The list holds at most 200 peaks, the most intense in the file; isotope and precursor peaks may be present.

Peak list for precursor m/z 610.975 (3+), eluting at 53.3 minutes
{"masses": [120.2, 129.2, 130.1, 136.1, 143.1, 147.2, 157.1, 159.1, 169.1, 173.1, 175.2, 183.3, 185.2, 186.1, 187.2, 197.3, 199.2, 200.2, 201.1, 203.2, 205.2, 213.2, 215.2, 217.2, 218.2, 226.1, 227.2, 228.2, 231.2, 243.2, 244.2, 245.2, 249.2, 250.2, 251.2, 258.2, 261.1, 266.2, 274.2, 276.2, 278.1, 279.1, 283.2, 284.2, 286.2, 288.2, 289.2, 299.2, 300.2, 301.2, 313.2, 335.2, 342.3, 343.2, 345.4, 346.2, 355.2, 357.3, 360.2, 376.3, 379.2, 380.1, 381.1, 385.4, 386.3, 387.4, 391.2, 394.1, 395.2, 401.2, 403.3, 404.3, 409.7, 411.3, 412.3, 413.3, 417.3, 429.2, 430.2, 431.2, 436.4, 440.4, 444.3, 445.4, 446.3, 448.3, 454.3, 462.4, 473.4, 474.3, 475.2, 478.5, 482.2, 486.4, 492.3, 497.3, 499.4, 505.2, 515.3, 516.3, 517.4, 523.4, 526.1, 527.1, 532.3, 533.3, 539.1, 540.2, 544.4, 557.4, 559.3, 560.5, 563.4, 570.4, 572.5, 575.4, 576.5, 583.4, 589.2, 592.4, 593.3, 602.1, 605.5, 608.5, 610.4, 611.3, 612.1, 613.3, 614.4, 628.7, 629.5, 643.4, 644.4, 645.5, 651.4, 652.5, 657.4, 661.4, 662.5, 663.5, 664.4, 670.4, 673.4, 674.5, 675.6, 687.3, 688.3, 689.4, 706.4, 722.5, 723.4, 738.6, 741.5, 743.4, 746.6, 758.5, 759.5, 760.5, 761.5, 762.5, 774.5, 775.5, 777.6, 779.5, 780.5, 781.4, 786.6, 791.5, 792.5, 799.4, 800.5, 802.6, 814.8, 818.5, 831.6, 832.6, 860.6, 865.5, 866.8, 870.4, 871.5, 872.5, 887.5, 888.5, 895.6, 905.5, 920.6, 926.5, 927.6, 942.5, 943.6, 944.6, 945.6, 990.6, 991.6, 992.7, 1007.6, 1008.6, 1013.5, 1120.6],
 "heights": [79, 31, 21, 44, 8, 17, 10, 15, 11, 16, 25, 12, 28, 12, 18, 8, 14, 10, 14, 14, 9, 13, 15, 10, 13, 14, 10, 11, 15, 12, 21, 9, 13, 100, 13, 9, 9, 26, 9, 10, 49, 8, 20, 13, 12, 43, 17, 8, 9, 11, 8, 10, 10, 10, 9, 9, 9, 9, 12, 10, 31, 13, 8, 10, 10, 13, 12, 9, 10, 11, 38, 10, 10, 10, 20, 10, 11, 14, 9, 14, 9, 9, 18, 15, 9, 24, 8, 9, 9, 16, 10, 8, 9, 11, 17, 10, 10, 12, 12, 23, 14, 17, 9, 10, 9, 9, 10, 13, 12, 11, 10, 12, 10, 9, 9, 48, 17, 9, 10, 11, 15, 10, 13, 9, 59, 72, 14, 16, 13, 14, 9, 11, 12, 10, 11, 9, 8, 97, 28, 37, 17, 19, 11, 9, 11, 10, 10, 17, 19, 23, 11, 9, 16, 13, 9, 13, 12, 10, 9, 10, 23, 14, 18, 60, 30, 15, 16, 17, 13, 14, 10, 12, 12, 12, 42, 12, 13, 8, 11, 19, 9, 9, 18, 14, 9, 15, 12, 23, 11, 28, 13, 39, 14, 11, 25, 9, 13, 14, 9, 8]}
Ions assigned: 175.2 y1, 288.2 y2, 403.3 y3, 474.3 y4, 722.5 y6, 779.5 y7, 926.5 y8, 1013.5 y9, 129.2 b1, 266.2 b2, 379.2 b3, 689.4 b6, 818.5 b7, 905.5 b8, 661.4 a6, 557.4 b5-H2O or y5-H2O, 575.4 y5 or b5, 120.2 imm F, 404.3 y3 isotope, 723.4 y6 isotope, 780.5 y7 isotope, 927.6 y8 isotope
Likeliest peptide: (cam)-AHLPVNESFGFTADLR
Certainty: low, 55%
Other contenders: AH(cam)LPVNESFGFTADLR - very low, 35%
Protein: Tr-type G domain-containing protein (A0A913XE96)
Position in protein: 769-784
Neutral mass: 1829.903 Da

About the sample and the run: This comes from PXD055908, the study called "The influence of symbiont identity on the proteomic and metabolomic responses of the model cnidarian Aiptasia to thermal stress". Taxon: Exaiptasia diaphana. The sample: material: host tissue fraction (symbionts removed). Digestion: trypsin. Fragmentation by HCD; spectra measured on Orbitrap Fusion Lumos. Fragment m/z values are accurate only to about 0.5.